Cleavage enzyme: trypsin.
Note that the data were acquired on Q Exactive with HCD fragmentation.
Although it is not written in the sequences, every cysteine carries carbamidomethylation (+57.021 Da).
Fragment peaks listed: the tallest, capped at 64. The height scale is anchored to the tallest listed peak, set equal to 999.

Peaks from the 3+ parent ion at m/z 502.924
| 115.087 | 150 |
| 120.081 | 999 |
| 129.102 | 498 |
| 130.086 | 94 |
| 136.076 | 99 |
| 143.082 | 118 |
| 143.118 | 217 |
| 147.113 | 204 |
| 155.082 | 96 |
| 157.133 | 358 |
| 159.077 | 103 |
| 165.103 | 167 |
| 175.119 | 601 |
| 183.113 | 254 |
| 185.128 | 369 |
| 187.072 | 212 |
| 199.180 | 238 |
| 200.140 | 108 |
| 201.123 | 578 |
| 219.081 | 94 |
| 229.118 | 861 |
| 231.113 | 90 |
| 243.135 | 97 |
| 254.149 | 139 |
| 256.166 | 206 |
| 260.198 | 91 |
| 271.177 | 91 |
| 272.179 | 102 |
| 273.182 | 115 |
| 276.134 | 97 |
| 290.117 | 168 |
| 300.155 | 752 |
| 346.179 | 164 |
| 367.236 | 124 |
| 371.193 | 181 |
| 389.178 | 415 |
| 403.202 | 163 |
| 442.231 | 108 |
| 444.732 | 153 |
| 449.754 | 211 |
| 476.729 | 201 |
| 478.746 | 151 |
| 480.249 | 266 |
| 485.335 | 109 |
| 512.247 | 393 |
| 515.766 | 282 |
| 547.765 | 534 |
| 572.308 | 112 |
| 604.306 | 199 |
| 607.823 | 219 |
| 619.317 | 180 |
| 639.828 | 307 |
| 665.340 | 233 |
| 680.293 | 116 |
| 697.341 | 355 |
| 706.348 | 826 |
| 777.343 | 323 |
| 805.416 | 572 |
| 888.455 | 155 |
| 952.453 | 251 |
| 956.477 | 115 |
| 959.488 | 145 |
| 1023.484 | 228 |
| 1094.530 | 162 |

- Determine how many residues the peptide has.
  Residue count: 14.

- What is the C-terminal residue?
  The residue is arginine (R).

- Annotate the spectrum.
  175.119 = y1 +R, 619.317 = y5, 706.348 = y6 +S, 805.416 = y7 +V, 952.453 = y8 +M[Oxidation], 476.729 = y8++, 1023.484 = y9 +A, 512.247 = y9++, 1094.530 = y10 +A, 547.765 = y10++, 604.306 = y11++ +L, 639.828 = y12++ +A, 697.341 = y13++ +D, 229.118 = b2 +ID, 300.155 = b3 +A, 888.455 = b9, 444.732 = y8-CH4SO++, 959.488 = y9-CH4SO, 480.249 = y9-CH4SO++, 515.766 = y10-CH4SO++, 572.308 = y11-CH4SO++, 665.340 = y13-CH4SO++, 201.123 = a2, 115.087 = internal AA-CO, 143.082 = internal AA, 157.133 = internal AL-CO, 159.077 = internal DA-CO, 185.128 = internal AL, 187.072 = internal DA, 219.081 = internal AM[Oxidation], 256.166 = internal ALA, 290.117 = internal AAM[Oxidation], 371.193 = internal DALA, 403.202 = internal LAAM[Oxidation]

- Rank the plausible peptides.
  IDALAAM[Oxidation]VSDSNKR
Est. probability: 99%

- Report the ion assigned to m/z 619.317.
  The ion y5 gives the peak at m/z 619.317; it corresponds to the last 5 residues (DSNKR), charge 1+.

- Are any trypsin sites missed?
  1, C-terminal to K13.